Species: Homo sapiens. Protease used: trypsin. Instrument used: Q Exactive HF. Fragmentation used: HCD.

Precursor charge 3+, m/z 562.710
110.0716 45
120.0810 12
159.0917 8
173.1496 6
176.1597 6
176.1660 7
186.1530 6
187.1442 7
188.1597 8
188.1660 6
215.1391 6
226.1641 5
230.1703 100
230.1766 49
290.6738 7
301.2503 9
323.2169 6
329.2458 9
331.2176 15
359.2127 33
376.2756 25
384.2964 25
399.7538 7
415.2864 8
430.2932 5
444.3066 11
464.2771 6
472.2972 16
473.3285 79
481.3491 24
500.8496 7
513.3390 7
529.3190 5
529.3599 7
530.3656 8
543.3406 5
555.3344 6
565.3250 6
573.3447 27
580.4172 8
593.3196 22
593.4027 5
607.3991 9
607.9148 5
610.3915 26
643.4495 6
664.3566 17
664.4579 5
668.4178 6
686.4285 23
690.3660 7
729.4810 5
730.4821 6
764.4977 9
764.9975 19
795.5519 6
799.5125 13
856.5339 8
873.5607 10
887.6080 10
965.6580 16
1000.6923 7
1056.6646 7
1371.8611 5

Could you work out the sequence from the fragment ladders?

The 3+ precursor ion, m/z 562.710, has neutral mass 1685.108 Da.

Stepping through the y ions from the C-terminus, beginning from water plus a proton (19.018):
y1 376.2756: +357.2578 = K(+229.16)
y2 473.3285: +97.0529 = P
y4 887.6080: +414.2795 = maybe G + K(+229.16); order not shown
y5 1000.6923: +113.0843 = L/I
Spacing between the final y ion and MH+: 685.42 = an open gap

b ladder, read from the N-terminal end, beginning with a proton (1.007):
b1 359.2127: +358.2054 = E with the terminal +229.16
b2 472.2972: +113.0845 = L/I
b3 573.3447: +101.0475 = T
b4 686.4285: +113.0838 = L/I
b5 799.5125: +113.0840 = L/I
b6 856.5339: +57.0214 = G
End of the b ladder to MH+ - H2O: 811.57 = an open gap

Between the cleavages of b 856.5339 and y 473.3285, by the precursor mass: 357.26 = K(+229.16)

Result: (tmt)-ELTLLGK(tmt)PK(tmt), 1685.106 Da (calculated). Telling L from I takes more than these masses.

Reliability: almost certain
Marked peaks:
y(1) 376.2756
y(2) 473.3285
y(4) 887.6080
y(4)++ 444.3066
y(5) 1000.6923
y(5)++ 500.8496
y(7)++ 607.9148
y(8)++ 664.4579
b(1) 359.2127
b(2) 472.2972
b(3) 573.3447
b(4) 686.4285
b(5) 799.5125
b(6) 856.5339
b(7)++ 607.3991
b(3)-H2O 555.3344
b(4)-H2O 668.4178
a(1) 331.2176
intact tag 230.1703